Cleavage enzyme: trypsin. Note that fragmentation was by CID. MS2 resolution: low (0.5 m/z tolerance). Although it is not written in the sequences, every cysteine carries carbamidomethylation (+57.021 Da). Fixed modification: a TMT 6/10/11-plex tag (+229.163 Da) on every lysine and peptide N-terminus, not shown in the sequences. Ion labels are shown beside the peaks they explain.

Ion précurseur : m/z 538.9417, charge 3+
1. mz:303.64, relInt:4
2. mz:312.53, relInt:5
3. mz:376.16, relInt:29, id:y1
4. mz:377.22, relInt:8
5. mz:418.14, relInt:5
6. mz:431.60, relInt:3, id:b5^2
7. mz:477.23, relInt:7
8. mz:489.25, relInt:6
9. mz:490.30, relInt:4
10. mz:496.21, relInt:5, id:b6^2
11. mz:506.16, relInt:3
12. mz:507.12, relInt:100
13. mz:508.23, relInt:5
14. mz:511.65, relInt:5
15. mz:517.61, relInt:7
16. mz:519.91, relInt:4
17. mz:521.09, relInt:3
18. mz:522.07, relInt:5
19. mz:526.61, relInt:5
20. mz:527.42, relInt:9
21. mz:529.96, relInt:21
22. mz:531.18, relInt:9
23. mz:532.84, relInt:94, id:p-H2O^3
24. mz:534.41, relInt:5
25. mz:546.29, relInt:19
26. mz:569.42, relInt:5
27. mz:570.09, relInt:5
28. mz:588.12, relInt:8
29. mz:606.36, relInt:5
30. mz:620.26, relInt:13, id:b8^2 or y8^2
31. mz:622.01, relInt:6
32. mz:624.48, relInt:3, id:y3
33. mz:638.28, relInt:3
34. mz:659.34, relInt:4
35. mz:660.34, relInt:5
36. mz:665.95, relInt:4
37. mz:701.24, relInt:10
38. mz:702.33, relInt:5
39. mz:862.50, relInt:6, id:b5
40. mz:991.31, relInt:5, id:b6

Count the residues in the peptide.
Peptide length = 9 residues.

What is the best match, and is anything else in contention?
M[Oxidation]QEDIEM[Oxidation]TK
Posterior probability: 99%

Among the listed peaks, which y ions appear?
y1 and y3.

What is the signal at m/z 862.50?
m/z 862.50 is labelled b5, which refers to the first 5 residues (MQEDI), charge 1+.

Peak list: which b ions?
b5 and b6.

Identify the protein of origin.
Excitatory amino acid transporter 2 (Slc1a2, P43006, Mus musculus), residues 509 to 517 (other genes whose proteins hold it: 2).